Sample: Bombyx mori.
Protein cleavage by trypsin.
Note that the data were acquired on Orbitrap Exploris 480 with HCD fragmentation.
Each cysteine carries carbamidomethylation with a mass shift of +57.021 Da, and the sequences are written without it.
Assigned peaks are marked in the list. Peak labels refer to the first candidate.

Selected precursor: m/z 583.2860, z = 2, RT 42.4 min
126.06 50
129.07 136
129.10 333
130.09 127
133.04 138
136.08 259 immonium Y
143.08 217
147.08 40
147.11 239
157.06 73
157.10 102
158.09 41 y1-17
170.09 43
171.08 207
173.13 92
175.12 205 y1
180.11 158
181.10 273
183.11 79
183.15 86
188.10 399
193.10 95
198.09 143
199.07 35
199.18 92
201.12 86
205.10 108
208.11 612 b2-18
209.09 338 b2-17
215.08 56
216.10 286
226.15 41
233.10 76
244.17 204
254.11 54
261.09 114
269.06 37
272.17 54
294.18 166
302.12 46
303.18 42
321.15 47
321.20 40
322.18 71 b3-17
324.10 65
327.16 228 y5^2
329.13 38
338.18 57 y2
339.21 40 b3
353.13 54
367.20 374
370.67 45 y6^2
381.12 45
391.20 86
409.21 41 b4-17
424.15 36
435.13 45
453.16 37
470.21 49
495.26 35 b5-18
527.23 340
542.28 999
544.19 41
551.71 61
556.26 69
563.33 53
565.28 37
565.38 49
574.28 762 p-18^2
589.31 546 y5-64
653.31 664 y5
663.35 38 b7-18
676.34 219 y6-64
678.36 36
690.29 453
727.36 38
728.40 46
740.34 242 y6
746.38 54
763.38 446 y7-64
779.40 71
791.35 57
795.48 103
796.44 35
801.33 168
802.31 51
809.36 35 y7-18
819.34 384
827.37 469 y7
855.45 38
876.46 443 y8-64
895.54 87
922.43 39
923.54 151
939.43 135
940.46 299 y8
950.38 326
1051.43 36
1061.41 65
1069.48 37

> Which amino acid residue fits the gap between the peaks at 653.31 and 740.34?
A residue mass of 87.03, that of serine (S), matches the observed gap of 87.03.

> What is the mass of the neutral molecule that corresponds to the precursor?
Mass (neutral) 1164.557 Da, computed as (m/z − 1.00728) × 2.

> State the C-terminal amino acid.
R, arginine.

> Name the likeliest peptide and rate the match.
QPISSPAM[+15.9949]YR
Estimated confidence: 0.99